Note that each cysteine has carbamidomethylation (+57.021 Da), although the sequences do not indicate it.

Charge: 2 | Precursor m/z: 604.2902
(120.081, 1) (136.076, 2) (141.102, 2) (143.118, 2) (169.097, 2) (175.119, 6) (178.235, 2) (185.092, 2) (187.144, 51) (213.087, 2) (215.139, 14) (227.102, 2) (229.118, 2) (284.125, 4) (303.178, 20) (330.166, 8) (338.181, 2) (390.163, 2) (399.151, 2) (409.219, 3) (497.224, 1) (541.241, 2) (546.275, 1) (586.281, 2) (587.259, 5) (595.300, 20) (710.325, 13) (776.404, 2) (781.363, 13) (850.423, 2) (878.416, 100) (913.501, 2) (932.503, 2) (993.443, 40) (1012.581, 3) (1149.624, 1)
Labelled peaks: 175.119 [y1], 338.181 [y2], 409.219 [y3], 595.300 [y4], 710.325 [y5], 781.363 [y6], 878.416 [y7], 993.443 [y8], 497.224 [y8++], 215.139 [b2], 330.166 [b3], 187.144 [a2], 141.102 [PA-CO internal], 169.097 [PA internal], 185.092 [DP-CO internal], 213.087 [DP internal], 229.118 [LD internal], 284.125 [DPA internal], 399.151 [DPAD internal], 541.241 [PADWA internal], 136.076 [immonium Y]
Likeliest peptide: TLDPADWAYR
Estimated probability: 99%
Other contenders: none
Modified residues: none
Elemental formula: C55H78N14O17
Calculated mass: 1206.5669 Da
Intensity explained: 86%
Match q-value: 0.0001
Precursor neutral mass: 1206.566 Da
Order not shown by the fragments: T1-L2

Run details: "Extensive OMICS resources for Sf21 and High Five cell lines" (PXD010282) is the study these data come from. Species listed for the study: Spodoptera frugiperda and Trichoplusia ni. Sample conditions: strain: High Five; material: cells; extract: tryptic peptides, high pH reversed-phase prefractionated; method: MaxQuant Andromeda peak list, HCD FTMS. Proteins were subjected to digestion with trypsin. Charge deconvolution was applied to those fragments whose charge was readable.